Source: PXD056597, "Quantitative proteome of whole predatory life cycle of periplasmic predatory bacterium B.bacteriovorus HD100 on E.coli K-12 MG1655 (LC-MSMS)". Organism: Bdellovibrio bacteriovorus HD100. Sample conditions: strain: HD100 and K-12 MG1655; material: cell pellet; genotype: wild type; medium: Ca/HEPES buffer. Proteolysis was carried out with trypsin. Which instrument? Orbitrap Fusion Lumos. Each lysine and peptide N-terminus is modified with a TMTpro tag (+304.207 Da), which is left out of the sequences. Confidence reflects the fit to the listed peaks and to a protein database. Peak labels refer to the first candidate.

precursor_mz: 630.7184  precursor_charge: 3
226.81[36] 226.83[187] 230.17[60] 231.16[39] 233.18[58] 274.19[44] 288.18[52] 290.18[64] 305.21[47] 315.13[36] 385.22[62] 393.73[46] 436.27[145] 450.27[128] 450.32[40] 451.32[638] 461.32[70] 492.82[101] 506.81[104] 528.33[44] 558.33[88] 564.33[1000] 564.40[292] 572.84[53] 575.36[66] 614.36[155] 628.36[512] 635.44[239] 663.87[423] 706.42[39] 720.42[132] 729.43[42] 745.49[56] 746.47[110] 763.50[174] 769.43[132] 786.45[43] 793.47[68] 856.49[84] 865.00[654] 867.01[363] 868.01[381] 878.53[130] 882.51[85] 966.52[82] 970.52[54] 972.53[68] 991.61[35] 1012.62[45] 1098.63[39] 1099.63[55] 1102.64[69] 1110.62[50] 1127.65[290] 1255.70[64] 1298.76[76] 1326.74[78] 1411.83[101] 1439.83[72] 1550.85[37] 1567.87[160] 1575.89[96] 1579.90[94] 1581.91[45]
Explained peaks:
b1++	231.16
b2++	288.18
tag ion	305.21
int. DQA	315.13
b5-NH3++	385.22
b5++	393.73
b6++	450.27
y1	451.32
b1	461.32
b7++	506.81
b2-NH3	558.33
b8++	564.33
y2	564.40
b2	575.36
b9++	628.36
y3	635.44
b10++	663.87
b11++	720.42
b4	729.43
y4-H2O	745.49
y4-NH3	746.47
y4	763.50
b5-NH3	769.43
b5	786.45
y5	878.53
b6-NH3	882.51
y6	991.61
b7	1012.62
b8-NH3	1110.62
b8	1127.65
b9	1255.70
y10-NH3	1298.76
b10	1326.74
y11-H2O	1411.83
b11	1439.83
Call: RNPGGLLDQAIK, probability 0.99
Modified residues: only the fixed ones
Chemical formula: C71[13C]14H146N20[15N]4O23
Calculated mass: 1889.1344 Da
Matched intensity: 62%
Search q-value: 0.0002
From protein: Carboxyl-terminal protease (ctpA, Q6MRC0)
Species: Bdellovibrio bacteriovorus